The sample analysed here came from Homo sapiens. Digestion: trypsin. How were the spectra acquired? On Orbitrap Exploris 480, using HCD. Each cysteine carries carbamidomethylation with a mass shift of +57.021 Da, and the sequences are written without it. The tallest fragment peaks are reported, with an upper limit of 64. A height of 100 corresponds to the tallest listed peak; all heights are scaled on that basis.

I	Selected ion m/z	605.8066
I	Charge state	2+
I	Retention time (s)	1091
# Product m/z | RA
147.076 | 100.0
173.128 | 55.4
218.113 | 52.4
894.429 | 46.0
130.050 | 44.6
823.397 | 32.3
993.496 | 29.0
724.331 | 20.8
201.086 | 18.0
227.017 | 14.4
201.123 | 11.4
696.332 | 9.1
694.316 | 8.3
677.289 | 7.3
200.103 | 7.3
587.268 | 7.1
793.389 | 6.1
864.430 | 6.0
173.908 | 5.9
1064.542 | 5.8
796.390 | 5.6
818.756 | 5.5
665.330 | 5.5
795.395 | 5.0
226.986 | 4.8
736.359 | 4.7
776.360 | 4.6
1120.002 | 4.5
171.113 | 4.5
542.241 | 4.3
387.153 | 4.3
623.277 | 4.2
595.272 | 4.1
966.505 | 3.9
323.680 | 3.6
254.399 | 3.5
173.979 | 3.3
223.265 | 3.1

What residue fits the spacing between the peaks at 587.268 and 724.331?
The match is histidine (H): gap 137.063, residue mass 137.059.

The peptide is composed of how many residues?
A total of 11 residues.

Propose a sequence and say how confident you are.
SLQEEHVAVAQ
Certainty: 99%

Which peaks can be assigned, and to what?
130.050,y1-NH3
147.076,y1
171.113,internal VA
173.128,a2
200.103,y2-H2O
201.086,y2-NH3
201.123,b2
218.113,y2
387.153,internal QEE
587.268,b5
696.332,a6
724.331,b6
736.359,y7-NH3
795.395,a7
823.397,b7
864.430,y8-H2O
894.429,b8
993.496,b9
1064.542,b10

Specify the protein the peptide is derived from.
Plectin (PLEC, Q15149), residues 1732 to 1742.